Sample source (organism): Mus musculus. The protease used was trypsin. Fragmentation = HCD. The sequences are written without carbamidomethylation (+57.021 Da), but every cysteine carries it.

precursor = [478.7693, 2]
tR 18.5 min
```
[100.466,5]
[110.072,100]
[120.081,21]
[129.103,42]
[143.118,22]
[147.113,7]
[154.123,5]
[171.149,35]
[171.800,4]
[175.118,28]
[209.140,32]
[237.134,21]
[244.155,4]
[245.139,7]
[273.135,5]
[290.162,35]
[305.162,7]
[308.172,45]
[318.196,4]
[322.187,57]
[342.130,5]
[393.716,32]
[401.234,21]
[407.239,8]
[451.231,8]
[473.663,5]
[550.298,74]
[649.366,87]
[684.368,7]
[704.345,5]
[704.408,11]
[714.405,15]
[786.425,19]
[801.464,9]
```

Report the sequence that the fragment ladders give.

The precursor sits at m/z 478.7693 with charge 2+, so the neutral mass is 955.524 Da.

With water plus a proton (19.018) as the starting point, the y ladder from the C-terminus reads:
y1 175.118: +156.100 = R
y2 322.187: +147.069 = F
y3 451.231: +129.044 = E
y4 550.298: +99.067 = V
y5 649.366: +99.068 = V
y6 786.425: +137.059 = H
Remaining mass between the last y ion and MH+: 170.11 = a gap consistent with A + V, or G + L/I

b ions: N-terminus first, starting mass one proton (1.007):
b(n) 308.172: +307.165 = a gap (residues unknown)
b(n) 407.239: +99.067 = V

Sequence with mass gaps: {170.11}HVVEFR.

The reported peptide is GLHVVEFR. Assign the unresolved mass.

The gap of 170.11 is GL, calculated 170.106.
Whole peptide: calculated 955.524 Da, measured 955.524.

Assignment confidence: 0.99
Fragment matches: 110.07 imm(H) | 120.08 imm(F) | 143.12 a2+ | 175.12 y1+ | 209.14 int HV-CO | 237.13 int HV | 290.16 b3-H2O+ | 305.16 y2-NH3+ | 308.17 b3+ | 322.19 y2+ | 393.72 y6++ | 407.24 b4+ | 451.23 y3+ | 550.30 y4+ | 649.37 y5+ | 786.43 y6+